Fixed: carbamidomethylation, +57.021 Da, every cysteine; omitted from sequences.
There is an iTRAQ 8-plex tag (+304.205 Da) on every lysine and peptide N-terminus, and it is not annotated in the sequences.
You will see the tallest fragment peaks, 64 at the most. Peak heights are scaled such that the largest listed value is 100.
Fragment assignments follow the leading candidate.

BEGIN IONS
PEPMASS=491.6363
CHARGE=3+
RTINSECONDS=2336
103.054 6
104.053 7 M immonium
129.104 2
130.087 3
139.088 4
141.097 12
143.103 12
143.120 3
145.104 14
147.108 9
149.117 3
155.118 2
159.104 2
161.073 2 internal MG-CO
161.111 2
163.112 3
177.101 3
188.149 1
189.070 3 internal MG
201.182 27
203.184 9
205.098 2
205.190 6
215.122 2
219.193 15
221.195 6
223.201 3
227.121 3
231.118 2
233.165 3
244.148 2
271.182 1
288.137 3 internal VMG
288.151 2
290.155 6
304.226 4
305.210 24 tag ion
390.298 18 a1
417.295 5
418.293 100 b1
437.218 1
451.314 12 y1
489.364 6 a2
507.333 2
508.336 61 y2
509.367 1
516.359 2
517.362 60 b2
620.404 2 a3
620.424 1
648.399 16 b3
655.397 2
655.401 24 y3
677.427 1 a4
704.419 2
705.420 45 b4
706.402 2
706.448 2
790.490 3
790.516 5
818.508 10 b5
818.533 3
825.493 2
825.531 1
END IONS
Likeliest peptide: IVMGLFGK [high]
Modified residues: only the fixed ones
Precursor error: -11.9 ppm
Explained intensity: 65%
Bond coverage: 7 of 7
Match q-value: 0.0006
Precursor neutral mass: 1471.887 Da

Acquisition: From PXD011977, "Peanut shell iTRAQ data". Organism: Arachis hypogaea. The sample: run type: fraction series; material: shell; extract: high-pH reversed-phase peptide fraction; itraq channels: mixed treatment conditions. The protease here was trypsin. Measured on TripleTOF 5600.